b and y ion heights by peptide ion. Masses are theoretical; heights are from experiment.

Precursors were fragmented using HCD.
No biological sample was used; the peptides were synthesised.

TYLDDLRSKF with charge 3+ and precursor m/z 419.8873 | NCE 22
166.086 15 [y1]
265.118 12 [b2]
294.181 1 [y2]
325.703 17 [y5 2+]
378.202 1 [b3]
381.213 1 [y3]
383.216 4 [y6 2+]
440.730 10 [y7 2+]
497.272 100 [y8 2+]
537.314 1 [y4]
546.788 2 [b9 2+]
578.803 23 [y9 2+]
608.256 2 [b5]
650.398 2 [y5]
765.425 3 [y6]
880.452 4 [y7]

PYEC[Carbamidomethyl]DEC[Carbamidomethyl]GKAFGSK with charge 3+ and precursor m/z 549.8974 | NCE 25
147.113 8 [y1]
234.145 3 [y2]
255.140 1 [y5 2+]
261.123 27 [b2]
291.166 7 [y3]
319.187 1 [y6 2+]
347.698 3 [y7 2+]
390.166 11 [b3]
427.713 15 [y8 2+]
438.235 5 [y4]
492.234 22 [y9 2+]
509.272 13 [y5]
570.210 1 [b9 2+]
605.729 3 [b10 2+]
629.763 39 [y11 2+]
637.367 2 [y6]
665.224 16 [b5]
679.263 1 [b11 2+]
694.284 100 [y12 2+]
694.388 11 [y7]
707.774 1 [b12 2+]
751.290 3 [b13 2+]
775.816 98 [y13 2+]
794.266 5 [b6]
854.419 6 [y8]
954.297 2 [b7]
983.461 2 [y9]
1011.318 1 [b8]
1098.488 3 [y10]
1139.413 1 [b9]
1258.519 2 [y11]
1387.562 1 [y12]

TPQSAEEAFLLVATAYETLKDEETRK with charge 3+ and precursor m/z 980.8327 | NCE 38
147.113 6 [y1]
199.108 38 [b2]
303.214 6 [y2]
327.166 22 [b3]
404.262 49 [y3]
414.198 30 [b4]
485.235 20 [b5]
509.780 5 [y8 2+]
533.304 26 [y4]
560.304 16 [y9 2+]
614.278 20 [b6]
624.825 7 [y10 2+]
662.347 100 [y5]
706.357 14 [y11 2+]
741.875 7 [y12 2+]
743.321 24 [b7]
777.374 84 [y6]
792.399 19 [y13 2+]
814.358 57 [b8]
827.918 20 [y14 2+]
877.452 22 [y15 2+]
905.469 64 [y7]
933.994 13 [y16 2+]
961.426 66 [b9]
990.536 11 [y17 2+]
1018.553 32 [y8]
1074.510 54 [b10]
1119.600 52 [y9]
1187.594 20 [b11]
1228.631 7 [y21 2+]
1248.643 54 [y10]
1411.706 79 [y11]
1482.743 66 [y12]
1583.791 58 [y13]
1654.828 79 [y14]
1753.897 34 [y15]
1866.981 14 [y16]

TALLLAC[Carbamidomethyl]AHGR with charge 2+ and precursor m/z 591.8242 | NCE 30
173.092 41 [b2]
175.119 6 [y1]
232.140 10 [y2]
286.176 70 [b3]
300.637 1 [y5 2+]
336.156 4 [y6 2+]
369.199 10 [y3]
392.698 15 [y7 2+]
399.260 27 [b4]
440.236 11 [y4]
449.240 17 [y8 2+]
505.782 29 [y9 2+]
512.344 5 [b5]
541.300 6 [y10 2+]
600.267 35 [y5]
671.304 95 [y6]
784.388 100 [y7]
897.472 50 [y8]
951.508 1 [b9]
1008.530 1 [b10]
1010.556 16 [y9]

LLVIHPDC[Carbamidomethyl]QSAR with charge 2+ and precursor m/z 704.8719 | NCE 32
175.119 13 [y1]
227.175 35 [b2]
326.244 33 [b3]
417.182 11 [y7 2+]
485.712 29 [y8 2+]
621.277 16 [y5]
833.357 100 [y7]
970.416 43 [y8]
1083.500 18 [y9]

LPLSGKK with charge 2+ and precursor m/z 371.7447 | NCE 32
147.113 100 [y1]
211.144 28 [b2]
275.208 27 [y2]
315.203 81 [y6 2+]
332.229 6 [y3]
419.261 58 [y4]
532.345 60 [y5]
629.398 81 [y6]